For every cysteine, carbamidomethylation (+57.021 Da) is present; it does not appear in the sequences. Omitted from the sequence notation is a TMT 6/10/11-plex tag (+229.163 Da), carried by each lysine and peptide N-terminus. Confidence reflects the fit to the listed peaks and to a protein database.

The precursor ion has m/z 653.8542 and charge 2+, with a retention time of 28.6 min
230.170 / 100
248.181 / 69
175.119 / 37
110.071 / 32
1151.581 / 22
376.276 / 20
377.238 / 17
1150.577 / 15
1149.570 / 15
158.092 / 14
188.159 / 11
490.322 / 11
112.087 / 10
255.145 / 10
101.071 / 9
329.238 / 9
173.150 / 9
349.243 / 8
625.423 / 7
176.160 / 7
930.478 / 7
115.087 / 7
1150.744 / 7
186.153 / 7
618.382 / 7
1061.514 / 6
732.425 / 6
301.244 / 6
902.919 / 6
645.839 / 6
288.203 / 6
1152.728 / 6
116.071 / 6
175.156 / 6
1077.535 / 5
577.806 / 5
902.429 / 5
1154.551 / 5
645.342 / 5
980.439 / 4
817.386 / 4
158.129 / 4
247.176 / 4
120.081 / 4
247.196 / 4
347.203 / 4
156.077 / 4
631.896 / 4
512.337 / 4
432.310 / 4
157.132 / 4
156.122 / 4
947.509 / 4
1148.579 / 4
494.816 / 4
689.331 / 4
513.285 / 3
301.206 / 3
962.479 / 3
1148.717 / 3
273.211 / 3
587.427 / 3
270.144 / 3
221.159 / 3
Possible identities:
#1 FIQNSQQGR [confident, 99%]
Elemental formula: C53[13C]4H92N17[15N]O17
Mass error: -4.1 ppm
Intensity explained: 40%
Backbone bonds with an ion: 6 of 8
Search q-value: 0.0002
Measured neutral mass: 1305.694 Da
Residues the ladder does not order: S5-Q6, Q7-G8
Fragment matches: 230.170 is intact tag; 175.119 is y1; 377.238 is b1; 158.092 is y1-NH3; 490.322 is b2; 112.087 is imm. R-NH3; 101.071 is imm. Q; 349.243 is a1; 930.478 is y8; 618.382 is b3; 732.425 is b4; 645.839 is p-NH3^2+ isotope; 645.342 is p-NH3^2+; 817.386 is y7; 120.081 is imm. F; 947.509 is b6; 689.331 is y6

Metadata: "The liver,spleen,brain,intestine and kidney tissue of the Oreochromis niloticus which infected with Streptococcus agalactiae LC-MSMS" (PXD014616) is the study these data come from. Material from Oreochromis niloticus niloticus was analysed. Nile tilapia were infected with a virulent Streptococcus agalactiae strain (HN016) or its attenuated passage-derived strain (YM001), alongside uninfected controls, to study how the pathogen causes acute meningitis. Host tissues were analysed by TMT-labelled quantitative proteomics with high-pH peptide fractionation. Experimental condition: fraction: 10. The peptides come from proteins digested with trypsin. Instrument and fragmentation method: Q Exactive, HCD.